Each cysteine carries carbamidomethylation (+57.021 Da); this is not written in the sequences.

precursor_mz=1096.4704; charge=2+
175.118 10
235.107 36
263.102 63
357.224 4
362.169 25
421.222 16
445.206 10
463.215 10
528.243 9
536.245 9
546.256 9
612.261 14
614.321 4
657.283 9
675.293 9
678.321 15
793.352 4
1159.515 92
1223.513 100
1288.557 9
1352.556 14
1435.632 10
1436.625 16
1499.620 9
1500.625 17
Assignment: DFVTTEFEPM(+15.99)WDAADVM(+15.99)R
Estimated confidence: confident
Other possibilities: none found
Theoretical neutral mass: 2190.9238 Da
Error: +1.1 ppm
Backbone bonds with an ion: 11 of 17
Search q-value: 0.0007
Neutral mass: 2190.926 Da
Fragment ions: 175.118 -> y1; 421.222 -> y3; 536.245 -> y4; 678.321 -> y6; 793.352 -> y7; 1223.513 -> y10; 612.261 -> y10++; 1352.556 -> y11; 1499.620 -> y12; 263.102 -> b2; 362.169 -> b3; 463.215 -> b4; 357.224 -> y3-CH4SO; 614.321 -> y6-CH4SO; 1159.515 -> y10-CH4SO; 1288.557 -> y11-CH4SO; 1435.632 -> y12-CH4SO; 445.206 -> b4-H2O; 546.256 -> b5-H2O; 675.293 -> b6-H2O; 235.107 -> a2; 1436.625 -> y12-CH4SO M+1

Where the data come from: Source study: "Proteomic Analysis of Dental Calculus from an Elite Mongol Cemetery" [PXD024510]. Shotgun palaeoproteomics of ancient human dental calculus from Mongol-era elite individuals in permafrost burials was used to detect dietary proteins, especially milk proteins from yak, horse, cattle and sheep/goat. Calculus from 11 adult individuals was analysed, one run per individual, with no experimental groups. Sample conditions: organism: Homo sapiens; material: dental calculus (archaeological); extract: SP3 protein extraction, trypsin digest. Proteins were cut into peptides with trypsin.